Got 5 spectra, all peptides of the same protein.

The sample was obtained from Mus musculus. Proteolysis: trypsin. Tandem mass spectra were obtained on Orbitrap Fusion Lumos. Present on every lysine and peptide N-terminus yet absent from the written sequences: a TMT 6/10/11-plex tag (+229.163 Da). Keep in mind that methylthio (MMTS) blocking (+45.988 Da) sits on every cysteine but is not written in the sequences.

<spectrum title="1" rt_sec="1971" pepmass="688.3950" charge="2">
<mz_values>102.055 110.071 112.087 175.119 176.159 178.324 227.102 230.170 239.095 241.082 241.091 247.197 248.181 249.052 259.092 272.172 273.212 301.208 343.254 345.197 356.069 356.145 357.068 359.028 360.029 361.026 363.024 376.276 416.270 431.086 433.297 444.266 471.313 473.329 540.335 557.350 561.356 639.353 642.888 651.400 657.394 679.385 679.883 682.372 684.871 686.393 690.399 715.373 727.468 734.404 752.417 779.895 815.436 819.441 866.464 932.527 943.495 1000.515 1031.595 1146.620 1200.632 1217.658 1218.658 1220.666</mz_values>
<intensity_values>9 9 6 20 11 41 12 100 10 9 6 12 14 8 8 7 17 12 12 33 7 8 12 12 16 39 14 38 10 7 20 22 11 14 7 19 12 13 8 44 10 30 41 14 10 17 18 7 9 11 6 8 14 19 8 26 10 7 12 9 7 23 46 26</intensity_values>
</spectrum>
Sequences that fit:
1. DVIEEQGK | 0.99
Matched peaks: Imm-E = 102.055; intact tag = 230.170; b1 = 345.197; y1 = 376.276; a2 = 416.270; y2 = 433.297; b2 = 444.266; b3 = 557.350; y3 = 561.356; p-H2O^2+ = 679.385; p-NH3^2+ = 679.883; b4 = 686.393; y4 = 690.399; b5 = 815.436; y5 = 819.441; y6 = 932.527; b6 = 943.495; b7 = 1000.515; y7 = 1031.595

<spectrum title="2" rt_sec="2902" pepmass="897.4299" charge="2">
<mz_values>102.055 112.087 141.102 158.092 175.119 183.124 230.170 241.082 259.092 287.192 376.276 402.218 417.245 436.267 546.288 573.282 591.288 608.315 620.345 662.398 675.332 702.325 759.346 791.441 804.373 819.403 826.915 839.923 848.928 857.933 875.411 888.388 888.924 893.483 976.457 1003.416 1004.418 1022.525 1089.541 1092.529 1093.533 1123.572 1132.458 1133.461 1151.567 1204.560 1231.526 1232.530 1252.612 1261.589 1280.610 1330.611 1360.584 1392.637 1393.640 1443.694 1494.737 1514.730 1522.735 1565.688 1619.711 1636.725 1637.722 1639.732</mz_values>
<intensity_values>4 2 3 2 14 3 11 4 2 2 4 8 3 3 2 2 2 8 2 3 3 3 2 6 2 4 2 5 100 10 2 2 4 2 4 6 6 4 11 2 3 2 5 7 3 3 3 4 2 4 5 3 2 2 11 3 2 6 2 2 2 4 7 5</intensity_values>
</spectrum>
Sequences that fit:
1. GDGGGEGEDEVQFLR | 0.99
Matched peaks: Imm-E = 102.055; Imm-R-NH3 = 112.087; y1-NH3 = 158.092; y1 = 175.119; intact tag = 230.170; b1 = 287.192; b2 = 402.218; b5 = 573.282; y5 = 662.398; b6 = 702.325; b7 = 759.346; y6 = 791.441; b8 = 888.388; b9 = 1003.416; b9 iso1 = 1004.418; y9 = 1092.529; b10 = 1132.458; b11 = 1231.526; b11 iso1 = 1232.530; y13 = 1392.637

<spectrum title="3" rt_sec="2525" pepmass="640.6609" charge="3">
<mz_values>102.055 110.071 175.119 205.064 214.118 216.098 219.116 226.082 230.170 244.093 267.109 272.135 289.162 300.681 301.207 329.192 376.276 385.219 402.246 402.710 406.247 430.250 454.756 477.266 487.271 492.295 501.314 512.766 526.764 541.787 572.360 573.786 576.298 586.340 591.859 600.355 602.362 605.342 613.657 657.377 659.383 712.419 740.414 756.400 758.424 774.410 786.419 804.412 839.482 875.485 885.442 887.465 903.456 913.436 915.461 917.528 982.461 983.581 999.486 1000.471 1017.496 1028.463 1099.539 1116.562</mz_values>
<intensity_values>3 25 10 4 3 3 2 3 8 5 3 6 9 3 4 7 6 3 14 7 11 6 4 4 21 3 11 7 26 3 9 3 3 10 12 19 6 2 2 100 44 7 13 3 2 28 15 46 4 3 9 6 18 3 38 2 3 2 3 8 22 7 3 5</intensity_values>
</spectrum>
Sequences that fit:
1. AEGLGM(ox)VNEDGTVINR | 0.99
Matched peaks: Imm-E = 102.055; y1 = 175.119; GM(ox) internal = 205.064; VN internal = 214.118; NE-CO internal = 216.098; NE-H2O internal = 226.082; intact tag = 230.170; NE internal = 244.093; y2-NH3 = 272.135; y2 = 289.162; b1 = 301.207; y3-NH3 = 385.219; y3 = 402.246; b2 = 430.250; b3 = 487.271; y4 = 501.314; a4 = 572.360; b4 = 600.355; y5 = 602.362; b5 = 657.377; y6 = 659.383; b6-CH4SO = 740.414; y7-H2O = 756.400; y7 = 774.410; b6 = 804.412; b7-CH4SO = 839.482; y8-H2O = 885.442; y8 = 903.456; y9-H2O = 999.486; y9-NH3 = 1000.471; y9 = 1017.496; y10-NH3 = 1099.539; y10 = 1116.562

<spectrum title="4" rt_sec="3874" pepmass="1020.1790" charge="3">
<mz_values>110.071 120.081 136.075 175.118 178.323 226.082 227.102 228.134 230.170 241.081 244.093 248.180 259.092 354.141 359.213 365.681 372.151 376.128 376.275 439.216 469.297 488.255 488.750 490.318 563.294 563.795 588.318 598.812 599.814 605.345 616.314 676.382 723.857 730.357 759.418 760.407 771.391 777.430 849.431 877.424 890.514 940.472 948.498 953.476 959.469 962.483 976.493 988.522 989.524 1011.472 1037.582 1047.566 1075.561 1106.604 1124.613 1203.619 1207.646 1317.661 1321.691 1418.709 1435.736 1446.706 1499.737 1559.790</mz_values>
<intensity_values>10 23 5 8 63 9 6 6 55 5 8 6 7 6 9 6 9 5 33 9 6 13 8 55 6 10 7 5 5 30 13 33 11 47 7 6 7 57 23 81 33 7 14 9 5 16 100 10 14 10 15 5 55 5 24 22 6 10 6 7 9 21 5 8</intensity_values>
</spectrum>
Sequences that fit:
1. EEQNFVVQNEINNM(ox)SFLTADNK | 0.99
Matched peaks: Imm-F = 120.081; NE-H2O internal = 226.082; VQ internal = 228.134; intact tag = 230.170; NE internal = 244.093; EQN-H2O internal = 354.141; b1 = 359.213; EQN internal = 372.151; NNM(ox) internal = 376.128; y1 = 376.275; b2 = 488.255; y2 = 490.318; a3 = 588.318; y3 = 605.345; b3 = 616.314; y4 = 676.382; b4 = 730.357; y5-H2O = 759.418; y5-NH3 = 760.407; y5 = 777.430; a5 = 849.431; b5 = 877.424; y6 = 890.514; a6 = 948.498; b6-NH3 = 959.469; b6 = 976.493; y7 = 1037.582; a7 = 1047.566; b7 = 1075.561; y8-H2O = 1106.604; y8 = 1124.613; b8 = 1203.619; y9-CH4SO = 1207.646; b9 = 1317.661; y10-CH4SO = 1321.691; a10 = 1418.709; y11-CH4SO = 1435.736; b10 = 1446.706; y11 = 1499.737; b11 = 1559.790

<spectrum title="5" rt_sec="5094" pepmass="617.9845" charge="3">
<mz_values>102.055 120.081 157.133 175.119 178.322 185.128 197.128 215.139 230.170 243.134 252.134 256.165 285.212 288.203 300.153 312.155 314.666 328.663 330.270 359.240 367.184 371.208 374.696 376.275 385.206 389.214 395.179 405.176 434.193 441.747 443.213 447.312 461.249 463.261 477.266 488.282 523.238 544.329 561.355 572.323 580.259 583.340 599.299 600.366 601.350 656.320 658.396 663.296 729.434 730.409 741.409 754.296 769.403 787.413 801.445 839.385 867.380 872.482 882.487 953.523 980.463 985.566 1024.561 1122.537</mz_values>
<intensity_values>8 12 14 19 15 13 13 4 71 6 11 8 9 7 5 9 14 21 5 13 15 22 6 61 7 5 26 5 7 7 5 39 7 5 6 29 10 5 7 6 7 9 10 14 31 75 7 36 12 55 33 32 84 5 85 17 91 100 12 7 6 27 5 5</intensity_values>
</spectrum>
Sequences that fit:
1. GEGGS(ph)GLLAAIEEAIR | 0.99
Matched peaks: Imm-E = 102.055; LA-CO internal = 157.133; y1 = 175.119; LA internal = 185.128; IE-CO internal = 215.139; intact tag = 230.170; IE internal = 243.134; LAA internal = 256.165; y2 = 288.203; y3 = 359.240; AAIE internal = 385.206; AIEE internal = 443.213; y4 = 488.282; b5-H3PO4 = 599.299; b6-H3PO4 = 656.320; y6 = 730.409; b6 = 754.296; b7-H3PO4 = 769.403; y7 = 801.445; a7 = 839.385; b7 = 867.380; y8 = 872.482; b8-H3PO4 = 882.487; b9-H3PO4 = 953.523; b8 = 980.463; y9 = 985.566; b10-H3PO4 = 1024.561; b10 = 1122.537

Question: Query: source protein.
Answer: Ryanodine receptor 1 (Ryr1, E9PZQ0).